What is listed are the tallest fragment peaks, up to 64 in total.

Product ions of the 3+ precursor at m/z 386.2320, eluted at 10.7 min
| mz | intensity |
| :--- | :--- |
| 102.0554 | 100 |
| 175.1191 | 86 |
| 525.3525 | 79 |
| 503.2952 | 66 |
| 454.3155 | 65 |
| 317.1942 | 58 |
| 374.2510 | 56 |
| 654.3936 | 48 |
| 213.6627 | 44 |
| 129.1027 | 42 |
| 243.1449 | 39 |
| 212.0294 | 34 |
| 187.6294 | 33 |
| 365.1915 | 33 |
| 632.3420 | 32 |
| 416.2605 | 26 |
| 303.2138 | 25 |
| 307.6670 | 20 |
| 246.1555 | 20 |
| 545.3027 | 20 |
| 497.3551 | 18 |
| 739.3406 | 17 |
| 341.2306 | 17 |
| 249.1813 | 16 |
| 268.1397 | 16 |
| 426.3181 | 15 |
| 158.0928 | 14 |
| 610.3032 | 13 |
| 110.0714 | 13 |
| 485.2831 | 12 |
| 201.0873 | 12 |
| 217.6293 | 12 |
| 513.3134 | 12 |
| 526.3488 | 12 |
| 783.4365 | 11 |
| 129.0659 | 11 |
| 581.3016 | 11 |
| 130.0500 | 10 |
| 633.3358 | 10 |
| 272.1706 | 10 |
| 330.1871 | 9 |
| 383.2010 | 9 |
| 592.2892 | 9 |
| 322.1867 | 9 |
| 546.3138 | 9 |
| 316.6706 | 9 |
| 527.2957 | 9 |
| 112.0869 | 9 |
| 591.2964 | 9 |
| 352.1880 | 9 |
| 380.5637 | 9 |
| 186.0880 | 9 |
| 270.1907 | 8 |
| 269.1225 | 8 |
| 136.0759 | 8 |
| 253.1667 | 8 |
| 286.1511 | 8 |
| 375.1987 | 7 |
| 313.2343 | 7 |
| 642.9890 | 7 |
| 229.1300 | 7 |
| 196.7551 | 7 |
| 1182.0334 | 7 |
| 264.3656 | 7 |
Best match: LRALAEEAKR - 99%
PTMs: none
Calculated mass: 1155.6724 Da
Mass error: +1.5 ppm
Cleavages seen: 8 of 9
Protein match: Plectin (PLEC, Q15149)
Residues: 1943-1952
Species: Homo sapiens
Neutral mass: 1155.674 Da
Order taken from the database: L1-R2
Peaks accounted for: imm(E) at 102.06; y1 at 175.12; b5 at 525.35; y4 at 503.30; b4 at 454.32; y3 at 374.25; b6 at 654.39; y4-18^2 at 243.14; y3^2 at 187.63; y5 at 632.34; y2 at 303.21; y5-18^2 at 307.67; a5 at 497.36; b3 at 341.23; a4 at 426.32; y1-17 at 158.09; y4-18 at 485.28; internal-AE at 201.09; b7 at 783.44; y5^2 at 316.67; imm(R-17) at 112.09; y6^2 at 352.19; b2 at 270.19; b2-17 at 253.17; a3 at 313.23
Likely also present: ERPPEEVAAR [z=3] - y2 at 246.16; b2 at 286.15; y3 at 317.19; b3 at 383.20; y4 at 416.26; y5 at 545.30

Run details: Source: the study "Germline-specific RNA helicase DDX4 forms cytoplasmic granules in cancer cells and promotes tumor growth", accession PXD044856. The analysed material came from Homo sapiens. Experimental condition: treatment: anti-DDX4 immunoprecipitation; extract: immunoprecipitate. Digestion enzyme: trypsin. The measurements used LTQ Orbitrap Elite as the mass spectrometer and HCD for fragmentation.